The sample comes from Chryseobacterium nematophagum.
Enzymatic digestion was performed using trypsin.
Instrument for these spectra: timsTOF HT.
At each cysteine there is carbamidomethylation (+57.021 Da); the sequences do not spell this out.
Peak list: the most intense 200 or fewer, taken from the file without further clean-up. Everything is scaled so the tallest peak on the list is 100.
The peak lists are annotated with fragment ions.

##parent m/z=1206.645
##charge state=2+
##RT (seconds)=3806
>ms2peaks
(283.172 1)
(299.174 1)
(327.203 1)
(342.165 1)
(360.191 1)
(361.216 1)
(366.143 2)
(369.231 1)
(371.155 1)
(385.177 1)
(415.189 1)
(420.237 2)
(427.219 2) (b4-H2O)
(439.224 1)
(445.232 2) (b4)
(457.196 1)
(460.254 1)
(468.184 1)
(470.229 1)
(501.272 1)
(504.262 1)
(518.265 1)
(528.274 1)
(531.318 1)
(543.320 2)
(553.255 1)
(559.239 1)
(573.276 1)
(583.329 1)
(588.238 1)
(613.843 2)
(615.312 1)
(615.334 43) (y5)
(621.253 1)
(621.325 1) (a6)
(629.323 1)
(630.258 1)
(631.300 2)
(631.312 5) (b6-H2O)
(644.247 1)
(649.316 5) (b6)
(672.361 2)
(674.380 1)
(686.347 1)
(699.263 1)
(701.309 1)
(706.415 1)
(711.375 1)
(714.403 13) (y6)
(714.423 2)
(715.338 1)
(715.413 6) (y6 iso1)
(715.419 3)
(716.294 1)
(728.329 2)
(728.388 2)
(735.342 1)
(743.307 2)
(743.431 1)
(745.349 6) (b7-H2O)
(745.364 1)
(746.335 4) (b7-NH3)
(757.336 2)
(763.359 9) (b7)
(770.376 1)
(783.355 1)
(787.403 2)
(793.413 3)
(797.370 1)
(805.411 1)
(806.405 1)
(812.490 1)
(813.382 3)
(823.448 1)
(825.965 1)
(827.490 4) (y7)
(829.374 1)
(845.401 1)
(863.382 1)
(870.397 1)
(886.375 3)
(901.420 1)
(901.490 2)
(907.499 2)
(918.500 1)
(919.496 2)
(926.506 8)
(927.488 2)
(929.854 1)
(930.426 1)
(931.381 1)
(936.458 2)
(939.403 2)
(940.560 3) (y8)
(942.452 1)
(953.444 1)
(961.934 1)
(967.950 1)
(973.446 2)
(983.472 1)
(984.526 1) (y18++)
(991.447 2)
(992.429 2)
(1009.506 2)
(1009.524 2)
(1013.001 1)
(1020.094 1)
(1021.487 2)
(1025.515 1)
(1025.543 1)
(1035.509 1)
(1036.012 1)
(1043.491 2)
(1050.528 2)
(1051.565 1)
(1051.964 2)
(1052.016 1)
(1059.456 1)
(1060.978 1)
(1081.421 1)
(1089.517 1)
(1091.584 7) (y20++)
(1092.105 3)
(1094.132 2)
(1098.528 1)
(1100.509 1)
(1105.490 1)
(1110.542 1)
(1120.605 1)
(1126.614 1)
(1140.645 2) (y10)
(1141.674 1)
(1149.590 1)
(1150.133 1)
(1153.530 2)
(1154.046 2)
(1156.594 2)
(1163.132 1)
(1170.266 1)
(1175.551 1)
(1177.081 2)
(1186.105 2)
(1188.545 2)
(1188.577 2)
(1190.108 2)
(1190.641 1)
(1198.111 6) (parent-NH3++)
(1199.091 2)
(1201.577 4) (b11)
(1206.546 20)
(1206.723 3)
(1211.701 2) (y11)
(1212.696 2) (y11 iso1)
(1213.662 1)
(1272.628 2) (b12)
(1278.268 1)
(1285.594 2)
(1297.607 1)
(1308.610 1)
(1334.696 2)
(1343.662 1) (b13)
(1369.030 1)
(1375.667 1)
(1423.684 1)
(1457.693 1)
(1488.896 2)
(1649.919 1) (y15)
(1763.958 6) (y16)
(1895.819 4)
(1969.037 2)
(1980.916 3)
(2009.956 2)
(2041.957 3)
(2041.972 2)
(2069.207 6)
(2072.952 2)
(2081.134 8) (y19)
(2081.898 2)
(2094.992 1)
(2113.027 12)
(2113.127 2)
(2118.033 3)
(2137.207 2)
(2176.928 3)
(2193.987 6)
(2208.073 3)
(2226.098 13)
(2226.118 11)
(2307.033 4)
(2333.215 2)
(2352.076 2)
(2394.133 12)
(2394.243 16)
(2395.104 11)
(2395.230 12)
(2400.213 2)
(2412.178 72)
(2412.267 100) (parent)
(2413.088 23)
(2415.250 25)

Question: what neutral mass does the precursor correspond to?
That works out to 2411.275 Da: (m/z − 1.00728) × 2.

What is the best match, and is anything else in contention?
1) TETIGFNPNNIAAELIVPEIEK 99%
Probably mixed in: LEIAEGADHTALLSAEEYQAIIG [z=2] - 793.413 y7 | 1334.696 b13 | 2041.972 b19 | 2226.098 b21